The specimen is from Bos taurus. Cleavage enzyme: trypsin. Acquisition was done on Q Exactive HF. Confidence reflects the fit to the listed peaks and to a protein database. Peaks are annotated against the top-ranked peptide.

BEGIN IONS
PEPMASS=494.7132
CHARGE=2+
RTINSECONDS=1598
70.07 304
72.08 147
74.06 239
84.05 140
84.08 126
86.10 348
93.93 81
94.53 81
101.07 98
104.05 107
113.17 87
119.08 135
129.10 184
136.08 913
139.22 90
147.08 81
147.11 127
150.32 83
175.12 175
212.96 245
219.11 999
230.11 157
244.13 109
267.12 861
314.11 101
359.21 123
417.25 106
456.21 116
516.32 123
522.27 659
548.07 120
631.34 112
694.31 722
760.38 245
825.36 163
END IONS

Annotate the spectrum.
imm P: 70.07
imm M: 104.05
imm Y: 136.08
y1+: 175.12
a2+: 267.12
y3+: 359.21
y4+: 522.27
y6+: 694.31
y7+: 825.36

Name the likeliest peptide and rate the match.
YMGDYPSR
Posterior probability: 0.99
Other possibilities: none

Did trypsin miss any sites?
It has none.

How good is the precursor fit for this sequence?
The computed m/z is 494.7133; the error is therefore -0.2 ppm.

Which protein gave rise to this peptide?
Unconventional myosin-VIIb (MYO7B, A0AAA9T0J5), residues 1701 to 1708.